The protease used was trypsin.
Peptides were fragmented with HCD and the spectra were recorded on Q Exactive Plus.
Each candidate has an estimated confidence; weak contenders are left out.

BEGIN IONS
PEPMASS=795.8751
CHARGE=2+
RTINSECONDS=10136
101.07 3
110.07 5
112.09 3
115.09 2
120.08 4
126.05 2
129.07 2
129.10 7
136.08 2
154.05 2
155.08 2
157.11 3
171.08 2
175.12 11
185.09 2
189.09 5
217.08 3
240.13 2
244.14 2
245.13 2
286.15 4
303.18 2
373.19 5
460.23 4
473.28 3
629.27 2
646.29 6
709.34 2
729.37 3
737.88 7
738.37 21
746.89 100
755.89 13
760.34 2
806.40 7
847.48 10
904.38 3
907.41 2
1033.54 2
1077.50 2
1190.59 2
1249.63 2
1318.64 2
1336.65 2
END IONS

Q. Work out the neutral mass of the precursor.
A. 1589.736 Da [(m/z − 1.00728) × 2].

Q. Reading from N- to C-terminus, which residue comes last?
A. R (arginine).

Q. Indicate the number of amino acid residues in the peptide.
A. Peptide length = 13 residues.

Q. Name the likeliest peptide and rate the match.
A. RSFS[+79.9663]ADNFIGIQR (0.95)

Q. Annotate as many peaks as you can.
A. 101.07 immonium Q; 112.09 immonium R-NH3; 120.08 immonium F; 157.11 y1-H2O; 175.12 y1; 244.14 b2; 286.15 y2-NH3; 303.18 y2; 460.23 b4-H3PO4; 473.28 y4; 646.29 b6-H3PO4; 746.89 precursor-H3PO4++; 760.34 b7-H3PO4; 847.48 y7; 907.41 b8-H3PO4; 1033.54 y9; 1077.50 b10-H3PO4; 1190.59 b11-H3PO4; 1249.63 y11-H3PO4; 1336.65 y12-H3PO4

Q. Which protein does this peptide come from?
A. Cyclin-Y-like protein 1 (CCNYL1, Q8N7R7), residues 341 to 353.